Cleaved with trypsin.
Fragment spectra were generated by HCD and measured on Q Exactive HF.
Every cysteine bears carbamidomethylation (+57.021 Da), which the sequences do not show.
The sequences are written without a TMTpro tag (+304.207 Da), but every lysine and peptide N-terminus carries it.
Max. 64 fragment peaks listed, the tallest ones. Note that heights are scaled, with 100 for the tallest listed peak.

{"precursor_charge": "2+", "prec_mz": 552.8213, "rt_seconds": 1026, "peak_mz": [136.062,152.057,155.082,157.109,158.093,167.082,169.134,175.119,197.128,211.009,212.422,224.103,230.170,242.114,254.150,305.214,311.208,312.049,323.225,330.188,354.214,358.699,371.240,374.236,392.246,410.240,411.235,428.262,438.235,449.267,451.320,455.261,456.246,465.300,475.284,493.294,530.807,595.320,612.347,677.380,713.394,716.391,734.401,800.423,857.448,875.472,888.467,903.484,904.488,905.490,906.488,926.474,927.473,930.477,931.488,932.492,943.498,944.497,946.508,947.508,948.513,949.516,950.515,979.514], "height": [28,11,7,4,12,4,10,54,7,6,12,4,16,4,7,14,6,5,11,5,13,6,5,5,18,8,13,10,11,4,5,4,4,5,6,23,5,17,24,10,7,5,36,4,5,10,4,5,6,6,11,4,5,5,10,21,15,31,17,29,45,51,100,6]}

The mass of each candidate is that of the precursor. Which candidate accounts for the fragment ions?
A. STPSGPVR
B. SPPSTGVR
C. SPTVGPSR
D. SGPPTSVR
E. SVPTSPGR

Choose A, STPSGPVR.

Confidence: almost certain
Labelled peaks:
y1	175.119
b5	734.401
y6	612.347
b2	493.294
b1	392.246
y6-NH3	595.320
whole tag	305.214
y4-NH3	411.235
y3-NH3	354.214
y1-NH3	158.093
int PSGPV	438.235
y4	428.262
b4	677.380
int GPV	254.150
y7	713.394
b2-H2O	475.284
y3	371.240
a2	465.300
b5-H2O	716.391
int PSG-H2O	224.103
y1-H2O	157.109
int PSG	242.114